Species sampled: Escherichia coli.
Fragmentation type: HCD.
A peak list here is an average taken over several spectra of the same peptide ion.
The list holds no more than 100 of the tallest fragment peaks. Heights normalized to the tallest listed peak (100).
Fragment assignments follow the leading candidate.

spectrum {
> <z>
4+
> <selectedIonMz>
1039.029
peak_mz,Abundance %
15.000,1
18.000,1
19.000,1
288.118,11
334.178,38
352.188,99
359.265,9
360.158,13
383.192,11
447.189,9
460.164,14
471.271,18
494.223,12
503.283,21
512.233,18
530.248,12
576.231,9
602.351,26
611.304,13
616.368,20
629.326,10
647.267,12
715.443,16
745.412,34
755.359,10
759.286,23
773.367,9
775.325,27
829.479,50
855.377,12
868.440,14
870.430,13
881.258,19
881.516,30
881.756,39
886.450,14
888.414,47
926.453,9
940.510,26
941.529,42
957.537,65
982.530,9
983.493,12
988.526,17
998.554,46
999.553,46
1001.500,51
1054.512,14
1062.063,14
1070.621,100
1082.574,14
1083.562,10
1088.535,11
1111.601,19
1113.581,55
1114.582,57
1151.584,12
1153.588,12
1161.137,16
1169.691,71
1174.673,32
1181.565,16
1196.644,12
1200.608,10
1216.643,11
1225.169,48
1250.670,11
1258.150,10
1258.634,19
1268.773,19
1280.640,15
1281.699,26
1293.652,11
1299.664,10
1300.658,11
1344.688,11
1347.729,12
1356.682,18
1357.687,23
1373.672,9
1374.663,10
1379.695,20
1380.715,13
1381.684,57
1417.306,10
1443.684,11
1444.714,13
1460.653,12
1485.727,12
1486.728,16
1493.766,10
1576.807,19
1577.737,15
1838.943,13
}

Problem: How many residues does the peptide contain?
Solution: Residue count: 37.

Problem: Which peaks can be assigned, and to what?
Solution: 359.265: y3 | 602.351: y5 | 715.443: y6 | 829.479: y7 | 957.537: y8 | 1070.621: y9 | 1169.691: y10 | 1268.773: y11 | 988.526: y17++ | 1062.063: y18++ | 1111.601: y19++ | 1161.137: y20++ | 1196.644: y21++ | 1225.169: y22++ | 1281.699: y23++ | 1576.807: y28++ | 360.158: b3 | 447.189: b4 | 576.231: b5 | 647.267: b6 | 775.325: b7 | 888.414: b8 | 1001.500: b9 | 1088.535: b10 | 1460.653: b13 | 940.510: y8-NH3 | 1216.643: y22-NH3++ | 983.493: b9-H2O | 288.118: int(SEA) | 460.164: int(SEDQ)

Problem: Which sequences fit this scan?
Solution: MVESEAQLLSEDQMLGAVVFGHEQQQVVIQNINELVK (prob. 0.99)

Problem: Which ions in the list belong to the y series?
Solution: y3, y5, y6, y7, y8, y9, y10, y11, y17, y18, y19, y20, y21, y22, y23 and y28.

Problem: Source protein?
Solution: Polyribonucleotide nucleotidyltransferase (pnp, P05055), residues 188 to 224.

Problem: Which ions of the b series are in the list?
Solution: b3, b4, b5, b6, b7, b8, b9, b10 and b13.

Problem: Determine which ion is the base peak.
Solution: Ion: y9. m/z: 1070.621. Corresponds to the last 9 residues (IQNINELVK), charge 1+.